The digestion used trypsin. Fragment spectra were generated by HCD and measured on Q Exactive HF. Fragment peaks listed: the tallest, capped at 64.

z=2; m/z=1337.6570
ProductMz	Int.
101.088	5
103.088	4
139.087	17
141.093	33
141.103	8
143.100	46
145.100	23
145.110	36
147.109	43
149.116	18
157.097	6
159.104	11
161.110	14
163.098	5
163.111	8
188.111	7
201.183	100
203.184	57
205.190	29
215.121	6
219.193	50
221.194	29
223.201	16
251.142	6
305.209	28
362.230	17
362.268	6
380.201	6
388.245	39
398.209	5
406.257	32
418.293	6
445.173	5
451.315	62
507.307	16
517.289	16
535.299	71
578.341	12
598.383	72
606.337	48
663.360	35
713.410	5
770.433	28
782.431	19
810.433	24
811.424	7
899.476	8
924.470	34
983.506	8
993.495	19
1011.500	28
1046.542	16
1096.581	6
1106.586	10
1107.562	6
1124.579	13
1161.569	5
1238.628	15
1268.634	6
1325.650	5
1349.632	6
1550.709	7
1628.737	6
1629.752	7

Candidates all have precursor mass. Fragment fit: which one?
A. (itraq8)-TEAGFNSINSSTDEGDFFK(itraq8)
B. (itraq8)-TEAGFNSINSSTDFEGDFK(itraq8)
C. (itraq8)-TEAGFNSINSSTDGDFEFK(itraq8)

The answer is B. Series b and y, matched ions: 16 for A, 19 for B and 16 for C.

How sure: secure
Peak assignments:
451.315,y1
598.383,y2
713.410,y3
770.433,y4
899.476,y5
1046.542,y6
1161.569,y7
1349.632,y9
1550.709,y11
406.257,b1
535.299,b2
606.337,b3
663.360,b4
810.433,b5
924.470,b6
1011.500,b7
1124.579,b8
1238.628,b9
1325.650,b10
517.289,b2-H2O
993.495,b7-H2O
1106.586,b8-H2O
1107.562,b8-NH3
507.307,a2
578.341,a3
782.431,a5
983.506,a7
305.209,whole tag